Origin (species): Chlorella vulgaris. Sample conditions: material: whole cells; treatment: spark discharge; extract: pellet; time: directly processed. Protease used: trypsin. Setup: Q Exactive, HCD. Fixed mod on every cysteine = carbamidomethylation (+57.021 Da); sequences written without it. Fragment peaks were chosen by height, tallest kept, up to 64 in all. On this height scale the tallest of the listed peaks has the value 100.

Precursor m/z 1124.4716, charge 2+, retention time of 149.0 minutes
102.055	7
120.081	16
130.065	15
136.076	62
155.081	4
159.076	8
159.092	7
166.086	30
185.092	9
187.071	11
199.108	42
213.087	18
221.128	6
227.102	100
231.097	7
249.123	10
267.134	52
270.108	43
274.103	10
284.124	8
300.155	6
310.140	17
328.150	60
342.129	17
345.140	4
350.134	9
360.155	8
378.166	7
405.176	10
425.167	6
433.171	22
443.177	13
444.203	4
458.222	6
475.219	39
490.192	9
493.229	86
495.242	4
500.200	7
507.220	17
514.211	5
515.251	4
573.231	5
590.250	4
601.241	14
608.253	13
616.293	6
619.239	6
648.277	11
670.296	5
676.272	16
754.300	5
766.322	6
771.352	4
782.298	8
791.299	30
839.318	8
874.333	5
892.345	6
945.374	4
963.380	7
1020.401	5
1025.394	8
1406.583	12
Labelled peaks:
166.09: y1
267.13: y2
493.23: y4
608.25: y5
766.32: y7
187.07: b2
350.13: b3
619.24: b6
782.30: b7
839.32: b8
1025.39: b9
249.12: y2-H2O
378.17: y3-H2O
475.22: y4-H2O
590.25: y5-H2O
159.08: a2
754.30: a7
270.11: internal PGD
274.10: internal SAD
284.12: internal ADP
310.14: internal PET-H2O
328.15: internal PET
342.13: internal DPE
345.14: internal DTAG
433.17: internal YPGD
443.18: internal DPET
490.19: internal PGDYG
676.27: internal PGDYGW
102.06: imm(E)
120.08: imm(F)
136.08: imm(Y)
159.09: imm(W)
Possible peptides:
  GEYPGDYGWDTAGLSADPETF: 0.99
Modified residues: none
Formula: C101H134N22O37
Explained intensity: 61%
Backbone bonds with an ion: 11 of 20
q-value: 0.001
Specificity: one end was not made by the enzyme
Order not shown by the fragments: G1-E2, P4-D6, D10-L14, S15-A16, P18-E19